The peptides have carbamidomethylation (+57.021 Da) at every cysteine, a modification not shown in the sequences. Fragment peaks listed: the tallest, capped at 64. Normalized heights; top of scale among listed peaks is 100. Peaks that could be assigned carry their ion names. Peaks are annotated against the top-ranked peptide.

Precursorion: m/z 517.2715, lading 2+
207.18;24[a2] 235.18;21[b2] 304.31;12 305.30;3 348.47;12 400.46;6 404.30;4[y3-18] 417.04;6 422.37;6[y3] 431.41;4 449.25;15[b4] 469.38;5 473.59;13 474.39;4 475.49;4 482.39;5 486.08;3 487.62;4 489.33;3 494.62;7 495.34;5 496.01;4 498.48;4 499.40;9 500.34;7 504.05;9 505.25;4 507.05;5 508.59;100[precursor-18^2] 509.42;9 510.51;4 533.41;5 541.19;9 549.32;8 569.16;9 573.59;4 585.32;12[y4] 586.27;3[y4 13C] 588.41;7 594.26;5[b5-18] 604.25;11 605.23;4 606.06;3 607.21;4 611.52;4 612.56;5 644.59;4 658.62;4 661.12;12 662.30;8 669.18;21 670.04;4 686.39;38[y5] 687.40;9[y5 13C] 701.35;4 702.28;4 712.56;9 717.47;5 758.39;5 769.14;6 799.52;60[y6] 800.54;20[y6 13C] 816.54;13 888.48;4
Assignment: SFLTYFQK [99%]
Modified residues: none
Formula: C51H72N10O13
Calculated monoisotopic mass: 1032.5280 Da
Residues whose order the peaks leave open: S1-F2, F6-K8

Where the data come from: Source species: Magallana gigas. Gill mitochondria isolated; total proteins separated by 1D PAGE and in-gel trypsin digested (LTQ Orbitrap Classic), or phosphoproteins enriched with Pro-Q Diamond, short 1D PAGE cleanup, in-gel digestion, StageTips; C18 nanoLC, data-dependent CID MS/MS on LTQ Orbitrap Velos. enzyme=trypsin. The fragment scans are low resolution (about ±0.5 m/z).